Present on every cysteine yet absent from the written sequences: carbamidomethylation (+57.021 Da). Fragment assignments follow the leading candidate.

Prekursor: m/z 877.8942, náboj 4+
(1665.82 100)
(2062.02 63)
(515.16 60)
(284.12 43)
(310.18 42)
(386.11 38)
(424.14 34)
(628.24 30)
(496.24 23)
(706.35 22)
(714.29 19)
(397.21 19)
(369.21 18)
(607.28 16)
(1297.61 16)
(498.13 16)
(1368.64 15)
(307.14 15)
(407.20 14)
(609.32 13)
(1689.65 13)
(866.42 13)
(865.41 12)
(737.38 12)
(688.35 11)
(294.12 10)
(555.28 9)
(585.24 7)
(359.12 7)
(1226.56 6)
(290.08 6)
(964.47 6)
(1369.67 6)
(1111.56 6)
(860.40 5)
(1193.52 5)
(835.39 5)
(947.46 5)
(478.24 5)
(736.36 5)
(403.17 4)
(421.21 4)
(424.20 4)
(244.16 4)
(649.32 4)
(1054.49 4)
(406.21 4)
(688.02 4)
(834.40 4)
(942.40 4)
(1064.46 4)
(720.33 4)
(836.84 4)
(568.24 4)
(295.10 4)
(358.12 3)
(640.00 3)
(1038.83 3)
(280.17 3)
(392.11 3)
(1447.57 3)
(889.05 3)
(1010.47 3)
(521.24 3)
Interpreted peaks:
- y2, 307.14
- y3, 406.21
- y4, 521.24
- y5, 649.32
- y6, 736.36
- y7, 865.41
- y8, 964.47
- y9, 1111.56
- y10, 1226.56
- y11, 1297.61
- y12, 1368.64
- y15, 1665.82
- y17²⁺, 947.46
- y19, 2062.02
- y19³⁺, 688.02
- b5, 585.24
- b6, 714.29
- b8, 942.40
- b12, 1447.57
- y7-H2O²⁺, 424.20
- b5-H2O²⁺, 284.12
- int(END), 359.12
- int(PSLA), 369.21
- int(DEM(ox)), 392.11
- int(PADL), 397.21
- int(PSLAAD), 555.28
Sequence: SH(ox)CIAEVENDEM(ox)PADLPSLAADFVESKDVCK
Reliability: 0.70
Lower-ranked matches: none
Neutral mass: 3507.548 Da

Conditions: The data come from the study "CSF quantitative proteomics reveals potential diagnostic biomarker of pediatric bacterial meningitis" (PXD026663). Taxon: Homo sapiens. Sample conditions: material: cerebrospinal fluid. Proteins were proteolysed with trypsin. For these measurements the instrument was Q Exactive. Processing: isotope clusters collapsed and converted to charge 1; other peaks left as measured.